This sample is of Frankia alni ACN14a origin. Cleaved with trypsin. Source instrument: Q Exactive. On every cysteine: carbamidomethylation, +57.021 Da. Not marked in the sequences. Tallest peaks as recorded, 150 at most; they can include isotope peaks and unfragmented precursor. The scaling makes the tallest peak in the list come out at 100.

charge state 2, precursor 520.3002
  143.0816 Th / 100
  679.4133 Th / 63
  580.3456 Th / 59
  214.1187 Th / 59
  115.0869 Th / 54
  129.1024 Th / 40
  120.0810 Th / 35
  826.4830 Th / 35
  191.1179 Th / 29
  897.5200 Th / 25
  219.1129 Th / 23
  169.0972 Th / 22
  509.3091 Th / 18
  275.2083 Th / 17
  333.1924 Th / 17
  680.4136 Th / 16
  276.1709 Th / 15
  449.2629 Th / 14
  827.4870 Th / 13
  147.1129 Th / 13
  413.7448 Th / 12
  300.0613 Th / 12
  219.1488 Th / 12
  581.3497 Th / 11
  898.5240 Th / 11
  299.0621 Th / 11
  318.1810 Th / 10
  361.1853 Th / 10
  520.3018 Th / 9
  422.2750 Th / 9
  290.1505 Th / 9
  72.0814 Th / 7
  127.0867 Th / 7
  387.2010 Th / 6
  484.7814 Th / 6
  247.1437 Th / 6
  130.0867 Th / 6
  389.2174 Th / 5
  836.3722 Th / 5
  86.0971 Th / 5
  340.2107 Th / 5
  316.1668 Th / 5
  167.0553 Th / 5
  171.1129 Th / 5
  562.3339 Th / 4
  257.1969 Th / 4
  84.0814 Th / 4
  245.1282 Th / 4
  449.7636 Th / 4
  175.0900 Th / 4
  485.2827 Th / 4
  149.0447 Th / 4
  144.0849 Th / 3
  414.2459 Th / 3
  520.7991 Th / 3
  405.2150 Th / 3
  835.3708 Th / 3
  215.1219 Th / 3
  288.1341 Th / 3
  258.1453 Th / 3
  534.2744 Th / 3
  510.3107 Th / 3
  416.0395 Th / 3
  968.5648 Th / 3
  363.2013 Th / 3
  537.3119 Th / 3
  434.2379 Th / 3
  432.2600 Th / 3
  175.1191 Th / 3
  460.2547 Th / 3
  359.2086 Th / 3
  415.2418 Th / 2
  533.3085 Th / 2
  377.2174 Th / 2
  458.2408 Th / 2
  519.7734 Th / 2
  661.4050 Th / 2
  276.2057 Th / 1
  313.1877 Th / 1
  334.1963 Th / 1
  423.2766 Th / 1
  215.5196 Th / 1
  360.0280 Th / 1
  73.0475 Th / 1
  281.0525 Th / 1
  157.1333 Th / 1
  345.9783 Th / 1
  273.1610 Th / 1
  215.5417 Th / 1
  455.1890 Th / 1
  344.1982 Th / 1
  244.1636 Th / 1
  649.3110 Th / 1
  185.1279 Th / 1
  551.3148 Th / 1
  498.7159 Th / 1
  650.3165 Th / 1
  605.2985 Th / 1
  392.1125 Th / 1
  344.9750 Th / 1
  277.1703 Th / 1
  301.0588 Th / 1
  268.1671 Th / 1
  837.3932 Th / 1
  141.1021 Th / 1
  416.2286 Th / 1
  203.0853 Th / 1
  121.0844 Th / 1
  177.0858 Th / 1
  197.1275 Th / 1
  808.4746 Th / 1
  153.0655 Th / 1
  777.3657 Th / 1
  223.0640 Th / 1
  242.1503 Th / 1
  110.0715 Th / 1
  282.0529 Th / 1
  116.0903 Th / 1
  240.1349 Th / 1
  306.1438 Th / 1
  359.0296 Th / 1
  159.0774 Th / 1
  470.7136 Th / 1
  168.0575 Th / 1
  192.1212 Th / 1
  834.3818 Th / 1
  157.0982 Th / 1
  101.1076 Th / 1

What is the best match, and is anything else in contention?
AAAFVASFKK
Assignment confidence: 99%

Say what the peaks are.
- V immonium, 72.08
- K-NH3 immonium, 84.08
- K immonium, 101.11
- a2, 115.09
- a2 isotope, 116.09
- F immonium, 120.08
- F immonium isotope, 121.08
- y1-H2O, 129.10
- y1-NH3, 130.09
- b2, 143.08
- b2 isotope, 144.08
- y1, 147.11
- AS internal, 159.08
- VA internal, 171.11
- AF-CO internal, 191.12
- AF-CO internal isotope, 192.12
- b3, 214.12
- b3 isotope, 215.12
- AF internal, 219.11
- FV-CO internal, 219.15
- VAS-H2O internal, 240.13
- FV internal, 247.14
- y2-H2O, 257.20
- VAS internal, 258.15
- y2, 275.21
- FK internal, 276.17
- ASF-H2O internal, 288.13
- AAF internal, 290.15
- ASF internal, 306.14
- AFV internal, 318.18
- a4, 333.19
- a4 isotope, 334.20
- y6(2+), 340.21
- b4, 361.19
- SFK internal, 363.20
- AAFV internal, 389.22
- FVAS internal, 405.22
- y7(2+), 413.74
- y7(2+) isotope, 414.25
- y3, 422.28
- y3 isotope, 423.28
- a5, 432.26
- ASFK internal, 434.24
- y8(2+), 449.26
- y8(2+) isotope, 449.76
- b5, 460.25
- y9(2+), 484.78
- y9(2+) isotope, 485.28
- y4, 509.31
- y4 isotope, 510.31
- prec(2+), 520.30
- prec(2+) isotope, 520.80
- y5-H2O, 562.33
- y5, 580.35
- y5 isotope, 581.35
- y6-H2O, 661.41
- y6, 679.41
- y6 isotope, 680.41
- y7-H2O, 808.47
- y7, 826.48
- y7 isotope, 827.49
- y8, 897.52
- y8 isotope, 898.52
- y9, 968.56

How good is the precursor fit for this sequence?
The theoretical m/z is 520.3004, which gives an error of -0.4 ppm.